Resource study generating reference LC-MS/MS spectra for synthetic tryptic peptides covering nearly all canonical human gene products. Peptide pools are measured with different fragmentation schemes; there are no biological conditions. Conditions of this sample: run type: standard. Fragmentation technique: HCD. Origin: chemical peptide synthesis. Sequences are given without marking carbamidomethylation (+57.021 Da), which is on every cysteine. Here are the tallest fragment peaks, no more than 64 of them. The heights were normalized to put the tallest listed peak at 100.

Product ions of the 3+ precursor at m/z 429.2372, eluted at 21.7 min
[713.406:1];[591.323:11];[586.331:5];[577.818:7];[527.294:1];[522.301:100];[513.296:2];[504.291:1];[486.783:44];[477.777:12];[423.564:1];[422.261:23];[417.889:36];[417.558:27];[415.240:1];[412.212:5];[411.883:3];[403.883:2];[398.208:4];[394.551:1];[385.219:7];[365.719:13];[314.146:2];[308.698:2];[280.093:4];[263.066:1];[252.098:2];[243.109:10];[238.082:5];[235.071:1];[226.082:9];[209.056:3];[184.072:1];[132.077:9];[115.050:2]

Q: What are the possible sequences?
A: NQAEINAIRTR
Confidence: 0.99

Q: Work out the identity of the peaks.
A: 308.698 is y5 2+, 365.719 is y6 2+, 422.261 is y7 2+, 486.783 is y8 2+, 522.301 is y9 2+, 586.331 is y10 2+, 243.109 is b2, 314.146 is b3, 415.240 is y3-NH3, 713.406 is y6-NH3, 477.777 is y8-H2O 2+, 513.296 is y9-H2O 2+, 577.818 is y10-NH3 2+, 226.082 is b2-NH3, 423.564 is precursor-NH3 3+

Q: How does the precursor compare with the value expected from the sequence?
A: The deviation from the calculated m/z of 429.2372 is -0.1 ppm.

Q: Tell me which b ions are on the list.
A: b2 and b3.

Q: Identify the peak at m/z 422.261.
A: Identity of m/z 422.261: y7 2+ - the last 7 residues (INAIRTR), charge 2+.